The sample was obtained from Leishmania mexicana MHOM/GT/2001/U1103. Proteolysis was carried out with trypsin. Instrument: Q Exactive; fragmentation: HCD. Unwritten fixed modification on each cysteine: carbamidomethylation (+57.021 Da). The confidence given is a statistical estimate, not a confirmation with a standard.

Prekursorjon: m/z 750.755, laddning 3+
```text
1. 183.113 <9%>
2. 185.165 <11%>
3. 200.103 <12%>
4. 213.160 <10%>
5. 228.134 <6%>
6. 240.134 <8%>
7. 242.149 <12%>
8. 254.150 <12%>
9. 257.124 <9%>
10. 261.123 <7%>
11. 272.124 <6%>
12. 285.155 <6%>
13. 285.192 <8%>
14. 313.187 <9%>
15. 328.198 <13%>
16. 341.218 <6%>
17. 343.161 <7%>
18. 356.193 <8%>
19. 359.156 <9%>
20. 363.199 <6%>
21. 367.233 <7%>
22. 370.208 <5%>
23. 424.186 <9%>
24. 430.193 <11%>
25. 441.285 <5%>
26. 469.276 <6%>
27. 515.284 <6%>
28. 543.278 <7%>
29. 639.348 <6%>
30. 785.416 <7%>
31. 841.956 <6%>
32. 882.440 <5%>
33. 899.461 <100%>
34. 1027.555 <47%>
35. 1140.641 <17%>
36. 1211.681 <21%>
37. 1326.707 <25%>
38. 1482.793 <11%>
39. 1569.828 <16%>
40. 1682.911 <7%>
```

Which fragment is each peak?
* 185.165 = int LV-CO
* 200.103 = int AGA
* 213.160 = int LV
* 228.134 = b3
* 242.149 = int GAL
* 261.123 = int PY
* 272.124 = int GVD
* 285.155 = b4
* 313.187 = int AGAL
* 328.198 = a5
* 341.218 = int GALV
* 343.161 = int GVDA
* 356.193 = b5
* 359.156 = int SGVD
* 363.199 = y3
* 424.186 = int PYY
* 441.285 = a6
* 469.276 = b6
* 639.348 = y5
* 785.416 = y14++
* 841.956 = y15++
* 882.440 = y7-NH3
* 899.461 = y7
* 1027.555 = y8
* 1140.641 = y9
* 1211.681 = y10
* 1326.707 = y11
* 1482.793 = y13
* 1569.828 = y14
* 1682.911 = y15

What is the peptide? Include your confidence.
1. GVAGALVLSGVDAIKPYYISTR | firm

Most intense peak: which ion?
m/z 899.461 is due to y7, that is, the last 7 residues (PYYISTR), charge 1+.

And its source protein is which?
ADP/ATP translocase (LMXM_19_0200, E9ARX1), residues 292 to 313; it is shared, with other genes numbering 1.

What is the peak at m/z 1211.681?
m/z 1211.681 corresponds to y10, i.e. the last 10 residues (AIKPYYISTR), charge 1+.